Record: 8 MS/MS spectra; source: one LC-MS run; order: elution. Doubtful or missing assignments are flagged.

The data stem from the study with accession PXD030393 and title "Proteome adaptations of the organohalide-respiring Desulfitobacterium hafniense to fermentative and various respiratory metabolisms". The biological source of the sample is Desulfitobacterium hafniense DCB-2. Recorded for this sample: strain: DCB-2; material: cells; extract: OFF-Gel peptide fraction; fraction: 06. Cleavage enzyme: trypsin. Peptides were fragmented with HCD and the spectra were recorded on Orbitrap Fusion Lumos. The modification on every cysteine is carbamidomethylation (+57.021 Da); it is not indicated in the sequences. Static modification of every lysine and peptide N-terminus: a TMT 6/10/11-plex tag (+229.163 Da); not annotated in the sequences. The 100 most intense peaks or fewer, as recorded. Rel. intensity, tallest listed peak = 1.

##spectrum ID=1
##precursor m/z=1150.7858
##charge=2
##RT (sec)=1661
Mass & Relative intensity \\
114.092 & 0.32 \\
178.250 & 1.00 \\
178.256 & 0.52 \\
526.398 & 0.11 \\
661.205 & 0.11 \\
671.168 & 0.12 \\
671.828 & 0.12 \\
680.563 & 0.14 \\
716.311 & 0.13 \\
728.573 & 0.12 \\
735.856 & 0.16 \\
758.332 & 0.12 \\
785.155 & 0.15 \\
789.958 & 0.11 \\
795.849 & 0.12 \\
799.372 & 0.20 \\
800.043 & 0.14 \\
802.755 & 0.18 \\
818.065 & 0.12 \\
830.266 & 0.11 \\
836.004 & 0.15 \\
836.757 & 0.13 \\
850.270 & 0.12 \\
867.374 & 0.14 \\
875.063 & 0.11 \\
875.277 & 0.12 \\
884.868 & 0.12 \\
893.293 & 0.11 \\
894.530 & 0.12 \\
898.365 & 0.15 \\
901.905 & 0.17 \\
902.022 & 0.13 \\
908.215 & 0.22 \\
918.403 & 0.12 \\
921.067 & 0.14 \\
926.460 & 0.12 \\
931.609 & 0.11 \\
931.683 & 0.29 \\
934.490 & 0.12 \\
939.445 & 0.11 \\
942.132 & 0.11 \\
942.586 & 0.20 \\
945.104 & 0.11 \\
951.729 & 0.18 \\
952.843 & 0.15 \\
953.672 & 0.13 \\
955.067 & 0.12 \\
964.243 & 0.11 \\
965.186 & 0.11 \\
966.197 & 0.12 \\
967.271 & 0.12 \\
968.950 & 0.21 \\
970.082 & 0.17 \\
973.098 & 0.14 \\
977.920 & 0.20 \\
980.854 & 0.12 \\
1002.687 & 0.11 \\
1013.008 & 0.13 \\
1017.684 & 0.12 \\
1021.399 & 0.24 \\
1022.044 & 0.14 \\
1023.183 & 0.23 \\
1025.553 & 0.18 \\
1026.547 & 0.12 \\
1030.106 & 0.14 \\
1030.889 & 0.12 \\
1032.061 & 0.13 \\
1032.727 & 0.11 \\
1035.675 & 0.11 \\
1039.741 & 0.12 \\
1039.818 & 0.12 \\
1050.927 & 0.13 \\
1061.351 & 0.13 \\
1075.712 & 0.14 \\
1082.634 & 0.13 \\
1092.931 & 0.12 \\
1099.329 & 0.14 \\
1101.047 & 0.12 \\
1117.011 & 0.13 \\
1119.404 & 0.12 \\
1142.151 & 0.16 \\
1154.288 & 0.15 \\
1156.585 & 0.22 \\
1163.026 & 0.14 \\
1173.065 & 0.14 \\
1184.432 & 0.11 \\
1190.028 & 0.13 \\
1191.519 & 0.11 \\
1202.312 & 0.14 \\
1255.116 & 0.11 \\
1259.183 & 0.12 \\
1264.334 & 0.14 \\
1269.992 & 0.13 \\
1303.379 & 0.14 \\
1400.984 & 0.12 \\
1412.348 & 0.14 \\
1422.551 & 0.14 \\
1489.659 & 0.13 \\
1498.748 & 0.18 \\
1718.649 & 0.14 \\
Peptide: none found

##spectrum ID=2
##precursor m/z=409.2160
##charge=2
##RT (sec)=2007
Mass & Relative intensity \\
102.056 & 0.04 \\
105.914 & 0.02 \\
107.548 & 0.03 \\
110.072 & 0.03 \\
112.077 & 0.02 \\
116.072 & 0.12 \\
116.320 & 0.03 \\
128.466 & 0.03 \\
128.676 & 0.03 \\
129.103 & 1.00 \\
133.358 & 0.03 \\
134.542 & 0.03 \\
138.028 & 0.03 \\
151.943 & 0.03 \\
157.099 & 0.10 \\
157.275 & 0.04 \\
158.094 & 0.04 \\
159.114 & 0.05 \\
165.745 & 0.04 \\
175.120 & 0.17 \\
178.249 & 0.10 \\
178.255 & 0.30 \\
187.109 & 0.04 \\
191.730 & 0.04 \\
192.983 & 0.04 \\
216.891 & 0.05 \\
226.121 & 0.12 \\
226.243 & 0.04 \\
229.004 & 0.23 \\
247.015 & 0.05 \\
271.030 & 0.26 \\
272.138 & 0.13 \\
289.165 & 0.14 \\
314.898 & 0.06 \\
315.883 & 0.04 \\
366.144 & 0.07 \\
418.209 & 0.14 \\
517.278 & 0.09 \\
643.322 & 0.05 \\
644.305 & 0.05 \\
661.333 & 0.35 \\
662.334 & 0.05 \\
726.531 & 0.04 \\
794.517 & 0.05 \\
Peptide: unknown

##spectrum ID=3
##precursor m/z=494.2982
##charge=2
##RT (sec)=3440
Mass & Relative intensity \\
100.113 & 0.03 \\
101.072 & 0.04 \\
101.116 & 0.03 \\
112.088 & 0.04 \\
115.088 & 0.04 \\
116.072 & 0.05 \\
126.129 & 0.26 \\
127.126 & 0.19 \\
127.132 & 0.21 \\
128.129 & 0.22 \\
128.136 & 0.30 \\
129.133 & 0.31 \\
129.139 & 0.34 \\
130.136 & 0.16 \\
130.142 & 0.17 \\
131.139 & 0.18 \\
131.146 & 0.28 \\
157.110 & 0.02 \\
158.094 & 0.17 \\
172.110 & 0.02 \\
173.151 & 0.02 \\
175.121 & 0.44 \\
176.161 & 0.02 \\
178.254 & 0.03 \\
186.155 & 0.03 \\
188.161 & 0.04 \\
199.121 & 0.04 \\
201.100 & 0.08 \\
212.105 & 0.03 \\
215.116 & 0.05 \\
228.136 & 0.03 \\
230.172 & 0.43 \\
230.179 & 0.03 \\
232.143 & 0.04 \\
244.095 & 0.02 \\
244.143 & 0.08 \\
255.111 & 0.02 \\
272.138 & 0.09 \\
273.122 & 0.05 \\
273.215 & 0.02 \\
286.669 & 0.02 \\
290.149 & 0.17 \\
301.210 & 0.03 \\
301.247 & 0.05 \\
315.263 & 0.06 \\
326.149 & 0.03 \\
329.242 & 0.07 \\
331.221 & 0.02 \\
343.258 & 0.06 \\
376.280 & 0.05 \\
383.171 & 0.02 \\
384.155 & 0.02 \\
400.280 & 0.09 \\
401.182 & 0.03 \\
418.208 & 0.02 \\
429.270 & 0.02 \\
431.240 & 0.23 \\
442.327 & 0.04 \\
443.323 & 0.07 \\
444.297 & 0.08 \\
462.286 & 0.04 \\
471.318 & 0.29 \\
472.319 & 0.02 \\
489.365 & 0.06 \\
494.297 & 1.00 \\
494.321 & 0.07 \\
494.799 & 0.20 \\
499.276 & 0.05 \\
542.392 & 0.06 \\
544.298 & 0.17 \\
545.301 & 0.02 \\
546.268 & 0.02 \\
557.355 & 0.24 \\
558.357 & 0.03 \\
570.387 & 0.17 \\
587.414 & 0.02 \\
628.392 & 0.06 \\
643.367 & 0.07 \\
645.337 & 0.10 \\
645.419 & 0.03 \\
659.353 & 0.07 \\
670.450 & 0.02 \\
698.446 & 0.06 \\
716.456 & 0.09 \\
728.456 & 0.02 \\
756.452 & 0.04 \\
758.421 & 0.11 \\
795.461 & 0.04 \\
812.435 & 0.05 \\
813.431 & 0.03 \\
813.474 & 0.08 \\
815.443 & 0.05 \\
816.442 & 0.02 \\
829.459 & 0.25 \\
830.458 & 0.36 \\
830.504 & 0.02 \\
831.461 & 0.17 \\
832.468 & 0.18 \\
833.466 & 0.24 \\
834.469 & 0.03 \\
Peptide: AVNEIGR, probability 40%; alternatively AENVVAR, probability 15%
More than one sequence is compatible with the scan.
Matched peaks (best match): 494.297 is precursor²⁺, 175.121 is y1, 230.172 is tag ion, 129.139 is reporter, 129.133 is reporter, 128.136 is reporter, 131.146 is reporter, 126.129 is reporter, 128.129 is reporter, 127.132 is reporter, 494.799 is precursor²⁺ iso1, 127.126 is reporter, 131.139 is reporter, 130.142 is reporter, 158.094 is y1-NH3, 130.136 is reporter, 400.280 is b2, 813.474 is b6, 643.367 is b4, 215.116 is y2-NH3, 112.088 is imm R-NH3, 756.452 is b5, 795.461 is b6-H2O, 232.143 is y2, 301.210 is b1, 728.456 is a5, 157.110 is y1-H2O, 273.215 is a1

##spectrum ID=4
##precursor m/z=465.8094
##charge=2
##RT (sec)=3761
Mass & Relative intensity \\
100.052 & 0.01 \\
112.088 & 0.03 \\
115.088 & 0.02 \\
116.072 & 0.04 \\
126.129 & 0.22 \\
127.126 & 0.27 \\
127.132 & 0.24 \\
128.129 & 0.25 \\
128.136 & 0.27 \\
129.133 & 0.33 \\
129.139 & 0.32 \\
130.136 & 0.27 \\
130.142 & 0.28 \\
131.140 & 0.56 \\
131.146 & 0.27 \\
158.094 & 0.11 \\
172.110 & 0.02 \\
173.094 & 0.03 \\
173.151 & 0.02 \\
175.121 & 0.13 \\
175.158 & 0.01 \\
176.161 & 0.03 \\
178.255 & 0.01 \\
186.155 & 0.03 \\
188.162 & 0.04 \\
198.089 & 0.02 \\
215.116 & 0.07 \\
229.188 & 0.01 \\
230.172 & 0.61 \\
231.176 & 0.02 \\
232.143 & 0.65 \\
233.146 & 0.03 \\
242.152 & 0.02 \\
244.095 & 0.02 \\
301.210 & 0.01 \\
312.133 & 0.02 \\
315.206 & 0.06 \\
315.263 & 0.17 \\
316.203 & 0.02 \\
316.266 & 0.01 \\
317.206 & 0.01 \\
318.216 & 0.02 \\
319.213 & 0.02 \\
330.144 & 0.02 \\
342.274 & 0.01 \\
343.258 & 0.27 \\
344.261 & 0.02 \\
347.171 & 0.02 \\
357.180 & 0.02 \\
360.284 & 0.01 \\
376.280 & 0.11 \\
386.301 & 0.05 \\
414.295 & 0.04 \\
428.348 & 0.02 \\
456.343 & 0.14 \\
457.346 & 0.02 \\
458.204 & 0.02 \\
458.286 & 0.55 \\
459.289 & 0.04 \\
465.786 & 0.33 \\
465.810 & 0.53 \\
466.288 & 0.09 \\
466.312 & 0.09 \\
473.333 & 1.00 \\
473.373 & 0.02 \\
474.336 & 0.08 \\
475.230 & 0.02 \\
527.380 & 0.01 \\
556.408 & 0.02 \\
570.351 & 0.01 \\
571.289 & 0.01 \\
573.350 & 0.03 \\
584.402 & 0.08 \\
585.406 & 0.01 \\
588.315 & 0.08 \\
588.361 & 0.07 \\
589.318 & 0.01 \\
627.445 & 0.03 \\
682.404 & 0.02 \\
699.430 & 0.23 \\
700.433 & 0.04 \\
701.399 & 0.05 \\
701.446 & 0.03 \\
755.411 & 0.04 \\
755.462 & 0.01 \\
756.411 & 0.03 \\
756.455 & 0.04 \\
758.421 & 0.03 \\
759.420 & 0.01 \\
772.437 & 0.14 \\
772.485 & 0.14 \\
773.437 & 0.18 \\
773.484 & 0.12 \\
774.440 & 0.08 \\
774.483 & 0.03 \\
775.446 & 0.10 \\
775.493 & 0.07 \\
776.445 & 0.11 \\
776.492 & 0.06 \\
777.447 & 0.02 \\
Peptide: unassigned

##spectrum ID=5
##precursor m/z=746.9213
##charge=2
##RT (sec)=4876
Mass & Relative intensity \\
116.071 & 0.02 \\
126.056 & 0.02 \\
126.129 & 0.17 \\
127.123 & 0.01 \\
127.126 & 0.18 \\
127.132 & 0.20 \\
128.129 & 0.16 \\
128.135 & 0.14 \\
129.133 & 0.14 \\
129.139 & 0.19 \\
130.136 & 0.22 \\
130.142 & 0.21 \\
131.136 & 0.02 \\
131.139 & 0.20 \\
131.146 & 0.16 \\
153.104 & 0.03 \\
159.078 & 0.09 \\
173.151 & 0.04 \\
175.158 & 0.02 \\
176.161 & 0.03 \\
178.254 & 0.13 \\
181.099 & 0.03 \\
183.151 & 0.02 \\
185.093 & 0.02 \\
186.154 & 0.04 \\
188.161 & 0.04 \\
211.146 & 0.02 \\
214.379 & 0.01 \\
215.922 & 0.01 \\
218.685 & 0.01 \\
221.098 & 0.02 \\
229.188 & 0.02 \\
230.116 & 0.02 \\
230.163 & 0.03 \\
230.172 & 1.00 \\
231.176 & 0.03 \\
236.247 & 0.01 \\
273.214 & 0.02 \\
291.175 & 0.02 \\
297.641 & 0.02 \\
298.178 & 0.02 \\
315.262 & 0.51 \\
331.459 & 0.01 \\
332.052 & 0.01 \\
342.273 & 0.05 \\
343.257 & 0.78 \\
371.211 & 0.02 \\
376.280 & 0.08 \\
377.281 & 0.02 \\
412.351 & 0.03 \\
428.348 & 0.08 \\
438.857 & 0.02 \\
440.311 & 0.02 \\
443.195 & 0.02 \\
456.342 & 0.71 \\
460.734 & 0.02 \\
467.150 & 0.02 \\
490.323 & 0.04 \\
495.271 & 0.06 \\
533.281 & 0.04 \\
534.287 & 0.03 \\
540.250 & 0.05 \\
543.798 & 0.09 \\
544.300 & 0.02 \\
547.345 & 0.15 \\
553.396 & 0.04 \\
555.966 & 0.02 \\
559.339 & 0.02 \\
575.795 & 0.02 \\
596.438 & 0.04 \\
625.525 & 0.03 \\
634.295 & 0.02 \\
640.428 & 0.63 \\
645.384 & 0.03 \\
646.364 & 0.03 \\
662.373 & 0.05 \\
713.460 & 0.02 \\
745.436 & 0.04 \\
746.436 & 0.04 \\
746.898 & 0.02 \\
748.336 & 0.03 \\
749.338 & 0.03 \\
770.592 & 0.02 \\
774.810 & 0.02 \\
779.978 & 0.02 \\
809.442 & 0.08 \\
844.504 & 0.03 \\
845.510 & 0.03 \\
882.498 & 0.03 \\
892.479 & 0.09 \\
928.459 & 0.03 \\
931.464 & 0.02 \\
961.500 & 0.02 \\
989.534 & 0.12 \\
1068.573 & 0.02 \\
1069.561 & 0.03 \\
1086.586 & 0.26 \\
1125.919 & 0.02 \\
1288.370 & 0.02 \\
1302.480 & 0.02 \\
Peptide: IPPM[Oxidation]FDGNK, probability 85%
Formula: C62[13C]8H111N13[15N]2O18S; Intensity explained: 63%; Bond coverage: 7 of 8; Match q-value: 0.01; Protein's organism: Desulfitobacterium hafniense
Matched peaks: 230.172 is tag ion, 343.257 is b1, 315.262 is a1, 1086.586 is y8-CH4SO, 130.136 is reporter, 130.142 is reporter, 131.139 is reporter, 127.132 is reporter, 129.139 is reporter, 127.126 is reporter, 126.129 is reporter, 131.146 is reporter, 128.129 is reporter, 547.345 is y3, 129.133 is reporter, 128.135 is reporter, 989.534 is y7-CH4SO, 892.479 is y6-CH4SO, 543.798 is y8-CH4SO²⁺, 809.442 is y5, 376.280 is y1, 662.373 is y4, 490.323 is y2, 231.176 is tag ion iso1, 882.498 is b6-CH4SO, 440.311 is b2, 575.795 is y8²⁺, 377.281 is y1 iso1, 544.300 is y8-CH4SO²⁺ iso1, 131.136 is reporter, 127.123 is reporter

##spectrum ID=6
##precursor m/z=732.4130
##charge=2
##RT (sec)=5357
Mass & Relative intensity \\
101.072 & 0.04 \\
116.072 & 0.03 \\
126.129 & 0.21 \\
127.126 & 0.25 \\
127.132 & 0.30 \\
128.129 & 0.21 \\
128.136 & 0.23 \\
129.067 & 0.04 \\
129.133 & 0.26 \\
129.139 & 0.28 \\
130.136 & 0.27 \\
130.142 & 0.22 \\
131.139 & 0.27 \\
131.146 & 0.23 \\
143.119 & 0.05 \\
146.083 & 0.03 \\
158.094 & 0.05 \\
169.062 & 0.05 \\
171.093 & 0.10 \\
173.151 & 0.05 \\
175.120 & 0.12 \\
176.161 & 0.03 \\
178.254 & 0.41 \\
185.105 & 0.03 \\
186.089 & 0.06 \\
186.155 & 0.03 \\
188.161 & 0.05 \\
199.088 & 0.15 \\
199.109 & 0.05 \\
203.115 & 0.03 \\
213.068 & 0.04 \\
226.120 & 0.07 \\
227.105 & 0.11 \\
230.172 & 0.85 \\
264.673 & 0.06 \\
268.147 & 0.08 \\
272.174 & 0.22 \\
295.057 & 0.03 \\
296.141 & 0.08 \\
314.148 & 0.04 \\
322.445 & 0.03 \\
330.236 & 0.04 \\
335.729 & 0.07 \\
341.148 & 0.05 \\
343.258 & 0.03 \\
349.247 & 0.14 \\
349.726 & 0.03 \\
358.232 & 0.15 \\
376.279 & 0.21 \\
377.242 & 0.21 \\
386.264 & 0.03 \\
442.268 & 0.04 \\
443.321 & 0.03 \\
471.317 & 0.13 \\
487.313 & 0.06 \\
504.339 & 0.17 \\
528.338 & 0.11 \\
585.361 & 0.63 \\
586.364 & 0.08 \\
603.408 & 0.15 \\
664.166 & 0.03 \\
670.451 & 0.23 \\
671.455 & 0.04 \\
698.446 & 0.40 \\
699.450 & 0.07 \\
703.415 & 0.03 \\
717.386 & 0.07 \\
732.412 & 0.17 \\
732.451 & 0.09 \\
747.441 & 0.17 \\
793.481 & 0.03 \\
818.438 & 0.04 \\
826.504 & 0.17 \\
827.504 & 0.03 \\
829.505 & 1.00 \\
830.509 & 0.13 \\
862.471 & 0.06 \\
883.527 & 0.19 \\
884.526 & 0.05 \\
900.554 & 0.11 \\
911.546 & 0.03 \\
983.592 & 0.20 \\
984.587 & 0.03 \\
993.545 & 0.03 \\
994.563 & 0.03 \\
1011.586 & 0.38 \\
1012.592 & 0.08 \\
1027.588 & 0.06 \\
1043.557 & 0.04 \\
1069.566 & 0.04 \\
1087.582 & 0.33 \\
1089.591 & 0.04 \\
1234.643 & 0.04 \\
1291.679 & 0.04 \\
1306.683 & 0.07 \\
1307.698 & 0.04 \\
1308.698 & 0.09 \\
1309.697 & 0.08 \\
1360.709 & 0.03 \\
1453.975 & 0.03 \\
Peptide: FPQDTLTGLSR, probability 85%
Formula: C62[13C]4H107N16[15N]O20; Intensity explained: 39%; Bond coverage: 6 of 10; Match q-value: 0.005; Protein's organism: Desulfitobacterium hafniense
Matched peaks: 230.172 is tag ion, 1087.582 is y10, 127.132 is reporter, 129.139 is reporter, 131.139 is reporter, 130.136 is reporter, 129.133 is reporter, 127.126 is reporter, 128.136 is reporter, 131.146 is reporter, 130.142 is reporter, 128.129 is reporter, 377.242 is b1, 126.129 is reporter, 747.441 is y7, 732.412 is precursor²⁺, 349.247 is a1, 175.120 is y1, 717.386 is b4, 862.471 is y8, 158.094 is y1-NH3, 101.072 is imm Q, 818.438 is b5, 1089.591 is b8, 1069.566 is y10-H2O

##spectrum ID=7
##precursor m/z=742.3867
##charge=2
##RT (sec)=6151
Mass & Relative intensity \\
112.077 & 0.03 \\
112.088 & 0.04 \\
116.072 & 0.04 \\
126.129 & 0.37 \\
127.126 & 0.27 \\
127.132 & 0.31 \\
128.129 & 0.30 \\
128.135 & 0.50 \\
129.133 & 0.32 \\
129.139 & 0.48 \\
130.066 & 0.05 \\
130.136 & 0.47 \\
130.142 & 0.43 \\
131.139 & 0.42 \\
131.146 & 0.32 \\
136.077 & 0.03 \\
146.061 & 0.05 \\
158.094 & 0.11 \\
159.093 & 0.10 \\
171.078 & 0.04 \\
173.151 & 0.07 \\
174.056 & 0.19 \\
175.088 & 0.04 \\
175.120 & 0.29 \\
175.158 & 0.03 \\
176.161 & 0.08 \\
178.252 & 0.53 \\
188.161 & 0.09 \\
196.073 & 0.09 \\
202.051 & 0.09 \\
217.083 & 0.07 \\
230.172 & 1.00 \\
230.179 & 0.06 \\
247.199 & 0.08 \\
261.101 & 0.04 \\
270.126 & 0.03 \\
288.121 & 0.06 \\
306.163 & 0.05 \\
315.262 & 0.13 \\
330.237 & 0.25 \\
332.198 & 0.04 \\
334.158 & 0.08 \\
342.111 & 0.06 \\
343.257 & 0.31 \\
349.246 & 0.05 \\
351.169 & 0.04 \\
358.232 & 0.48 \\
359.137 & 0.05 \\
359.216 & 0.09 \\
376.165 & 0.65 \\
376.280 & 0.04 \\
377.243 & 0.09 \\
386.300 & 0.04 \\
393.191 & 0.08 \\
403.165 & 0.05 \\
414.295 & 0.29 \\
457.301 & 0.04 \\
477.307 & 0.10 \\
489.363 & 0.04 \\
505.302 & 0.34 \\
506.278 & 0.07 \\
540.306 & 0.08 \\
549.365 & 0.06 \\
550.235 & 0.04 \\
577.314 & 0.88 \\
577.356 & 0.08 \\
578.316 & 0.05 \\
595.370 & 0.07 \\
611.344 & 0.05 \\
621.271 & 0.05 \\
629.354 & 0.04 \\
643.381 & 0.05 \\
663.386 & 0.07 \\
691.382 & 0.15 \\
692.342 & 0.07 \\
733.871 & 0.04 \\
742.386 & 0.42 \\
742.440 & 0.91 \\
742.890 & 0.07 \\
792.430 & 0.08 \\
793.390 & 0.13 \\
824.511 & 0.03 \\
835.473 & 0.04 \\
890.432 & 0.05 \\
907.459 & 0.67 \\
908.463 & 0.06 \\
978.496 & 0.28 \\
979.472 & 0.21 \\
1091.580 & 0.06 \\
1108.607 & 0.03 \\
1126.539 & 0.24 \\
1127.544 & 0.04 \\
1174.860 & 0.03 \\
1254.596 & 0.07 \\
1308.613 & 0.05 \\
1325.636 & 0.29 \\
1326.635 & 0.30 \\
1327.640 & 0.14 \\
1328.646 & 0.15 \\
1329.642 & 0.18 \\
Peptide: unidentified

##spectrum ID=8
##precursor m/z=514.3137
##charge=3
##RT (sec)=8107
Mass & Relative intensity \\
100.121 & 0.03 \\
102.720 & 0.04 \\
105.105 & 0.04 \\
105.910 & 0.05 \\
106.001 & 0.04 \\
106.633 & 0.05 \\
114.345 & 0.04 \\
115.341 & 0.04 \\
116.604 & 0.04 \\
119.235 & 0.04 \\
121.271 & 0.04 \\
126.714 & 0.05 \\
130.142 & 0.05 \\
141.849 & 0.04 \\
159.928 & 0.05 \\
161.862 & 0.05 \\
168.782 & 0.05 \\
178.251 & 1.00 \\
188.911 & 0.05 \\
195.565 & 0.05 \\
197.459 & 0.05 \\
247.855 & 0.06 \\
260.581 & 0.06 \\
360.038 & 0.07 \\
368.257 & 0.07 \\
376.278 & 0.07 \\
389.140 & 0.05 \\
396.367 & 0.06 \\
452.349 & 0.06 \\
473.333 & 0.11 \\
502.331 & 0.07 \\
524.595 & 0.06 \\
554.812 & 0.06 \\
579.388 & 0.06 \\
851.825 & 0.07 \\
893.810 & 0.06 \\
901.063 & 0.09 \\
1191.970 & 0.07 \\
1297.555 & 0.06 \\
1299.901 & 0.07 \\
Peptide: no confident match